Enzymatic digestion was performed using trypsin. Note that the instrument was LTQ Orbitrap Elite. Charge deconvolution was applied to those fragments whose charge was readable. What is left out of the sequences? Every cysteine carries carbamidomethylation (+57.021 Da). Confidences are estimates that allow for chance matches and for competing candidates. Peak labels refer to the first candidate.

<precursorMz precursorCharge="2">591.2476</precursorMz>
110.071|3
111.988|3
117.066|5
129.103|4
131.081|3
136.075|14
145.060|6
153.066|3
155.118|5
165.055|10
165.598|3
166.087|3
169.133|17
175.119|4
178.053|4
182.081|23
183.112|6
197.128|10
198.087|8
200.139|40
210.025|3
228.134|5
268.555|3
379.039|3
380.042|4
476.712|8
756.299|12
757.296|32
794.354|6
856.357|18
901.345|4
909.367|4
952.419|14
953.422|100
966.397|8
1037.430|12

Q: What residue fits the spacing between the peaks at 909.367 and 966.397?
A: Measured gap 57.030 versus residue mass 57.021: a match to glycine (G).

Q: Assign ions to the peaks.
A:
| m/z | ion |
|---|---|
| 182.081 | y1 |
| 136.075 | Imm-Y |
| 1037.430 | y10 |
| 966.397 | y9 |
| 198.087 | b3-H2O |
| 145.060 | b2 |
| 794.354 | y7 |
| 117.066 | a2 |
| 909.367 | y8 |
| 901.345 | b10 |
| 110.071 | Imm-H |

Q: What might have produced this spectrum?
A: GSAGDGFHGDVY
How sure: 99%
Competing matches: none close

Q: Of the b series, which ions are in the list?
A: b2 and b10.